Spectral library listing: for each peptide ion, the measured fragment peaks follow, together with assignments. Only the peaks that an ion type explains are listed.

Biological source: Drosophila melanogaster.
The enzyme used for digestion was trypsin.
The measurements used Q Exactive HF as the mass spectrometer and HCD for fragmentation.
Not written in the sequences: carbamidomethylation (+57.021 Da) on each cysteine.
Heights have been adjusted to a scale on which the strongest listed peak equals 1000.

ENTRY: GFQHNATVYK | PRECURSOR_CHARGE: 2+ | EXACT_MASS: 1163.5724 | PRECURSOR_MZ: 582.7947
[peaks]
147.113; 1000 "y(1)"
129.103; 858 "y(1)-H2O"
130.087; 731 "y(1)-NH3"
84.082; 731 "imm. K-NH3"
136.076; 500 "imm. Y"
310.177; 462 "y(2)"
177.103; 431 "a(2)"
101.072; 337 "imm. Q"
832.431; 255 "y(7)"
110.072; 254 "imm. H"
84.045; 235 "imm. Q-NH3"
695.375; 197 "y(6)"
120.081; 172 "imm. F"
472.240; 160 "y(8)-NH3++"
416.720; 142 "y(7)++"
837.401; 139 "b(8)-H2O"
738.328; 134 "b(7)-H2O"
855.418; 121 "b(8)"
471.743; 121 "y(8)-H2O++"
205.096; 111 "b(2)"
756.346; 103 "b(7)"
655.297; 97 "b(6)"
470.214; 95 "b(4)"
292.166; 95 "y(2)-H2O"
943.466; 77 "y(8)-NH3"
510.294; 70 "y(4)"
574.280; 38 "precursor-NH3++"
Assignment confidence: 0.99

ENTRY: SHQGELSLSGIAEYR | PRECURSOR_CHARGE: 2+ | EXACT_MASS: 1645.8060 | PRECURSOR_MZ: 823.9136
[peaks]
225.099; 1000 "b(2)"
1294.668; 560 "y(12)"
1422.727; 486 "y(13)"
353.157; 293 "b(3)"
995.519; 292 "y(9)"
1108.601; 253 "y(10)"
338.182; 217 "y(2)"
795.401; 201 "y(7)"
1405.708; 180 "y(13)-NH3"
908.484; 148 "y(8)"
539.218; 139 "b(5)"
780.396; 114 "y(14)++"
815.402; 107 "precursor-NH3++"
1404.715; 103 "y(13)-H2O"
197.104; 103 "a(2)"
175.119; 88 "y(1)"
708.370; 85 "y(6)"
1237.647; 79 "y(11)"
538.264; 74 "y(4)"
652.310; 72 "b(6)"
335.147; 71 "b(3)-H2O"
315.132; 62 "int. QGE"
702.865; 52 "y(13)-H2O++"
511.228; 51 "a(5)"
721.330; 48 "b(7)-H2O"
136.076; 48 "imm. Y"
207.088; 47 "b(2)-H2O"
814.910; 30 "precursor-H2O++"
1309.636; 24 "b(13)"
410.179; 23 "b(4)"
336.133; 22 "b(3)-NH3"
624.315; 22 "a(6)"
266.125; 20 "int. HQ"
Assignment confidence: 0.99